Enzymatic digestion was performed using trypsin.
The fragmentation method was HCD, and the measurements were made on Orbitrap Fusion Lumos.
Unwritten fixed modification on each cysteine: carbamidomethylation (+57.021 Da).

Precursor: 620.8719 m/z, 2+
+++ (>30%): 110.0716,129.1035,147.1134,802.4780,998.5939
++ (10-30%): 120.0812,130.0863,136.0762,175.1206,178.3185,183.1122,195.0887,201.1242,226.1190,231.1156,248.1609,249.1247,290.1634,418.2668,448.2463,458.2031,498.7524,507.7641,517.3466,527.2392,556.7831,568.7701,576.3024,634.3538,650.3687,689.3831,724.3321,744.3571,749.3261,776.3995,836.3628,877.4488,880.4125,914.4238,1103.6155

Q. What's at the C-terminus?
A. Lysine (K).

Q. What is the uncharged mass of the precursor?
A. Taking the proton mass 1.00728 off the m/z and then multiplying by 2 gives 1239.729 Da.

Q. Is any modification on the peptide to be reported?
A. No, none to report.

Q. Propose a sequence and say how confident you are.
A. KNPVLLQSVDK [near certain]

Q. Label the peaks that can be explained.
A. 129.1035 [y1-H2O], 998.5939 [y9], 802.4780 [y7], 147.1134 [y1], 226.1190 [b2-NH3], 130.0863 [y1-NH3], 689.3831 [y6], 576.3024 [y5], 448.2463 [y4]